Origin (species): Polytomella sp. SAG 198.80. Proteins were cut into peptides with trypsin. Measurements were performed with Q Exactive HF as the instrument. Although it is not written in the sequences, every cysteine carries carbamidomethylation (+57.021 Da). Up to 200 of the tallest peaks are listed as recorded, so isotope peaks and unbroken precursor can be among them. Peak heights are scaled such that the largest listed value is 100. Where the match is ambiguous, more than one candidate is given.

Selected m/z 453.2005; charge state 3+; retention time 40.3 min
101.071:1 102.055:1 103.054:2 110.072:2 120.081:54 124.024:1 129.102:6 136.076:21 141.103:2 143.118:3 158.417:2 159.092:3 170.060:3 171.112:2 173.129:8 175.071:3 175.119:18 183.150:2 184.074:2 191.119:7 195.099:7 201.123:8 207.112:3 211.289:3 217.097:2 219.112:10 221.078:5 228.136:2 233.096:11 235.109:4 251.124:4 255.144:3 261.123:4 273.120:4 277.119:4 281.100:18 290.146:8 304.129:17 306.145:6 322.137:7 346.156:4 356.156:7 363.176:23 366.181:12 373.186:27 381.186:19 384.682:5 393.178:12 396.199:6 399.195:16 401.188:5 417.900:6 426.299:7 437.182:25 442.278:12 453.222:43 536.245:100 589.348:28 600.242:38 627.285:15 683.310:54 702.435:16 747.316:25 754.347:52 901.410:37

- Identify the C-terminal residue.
  Arginine [R].

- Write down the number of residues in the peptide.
  It contains 11 residues.

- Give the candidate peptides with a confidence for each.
  1. SSFAFAFYM[Oxidation]DR, 0.99

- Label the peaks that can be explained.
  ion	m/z
y1	175.119
y2	290.146
y3	437.182
y4	600.242
y5	747.316
y8 3+	346.156
b2	175.071
b3	322.137
b4	393.178
y2-NH3	273.120
y3-CH4SO	373.186
y4-CH4SO	536.245
y5-CH4SO	683.310
y6-CH4SO	754.347
b3-H2O	304.129
int. SFA	306.145
int. FAF	366.181
immonium F	120.081
immonium Y	136.076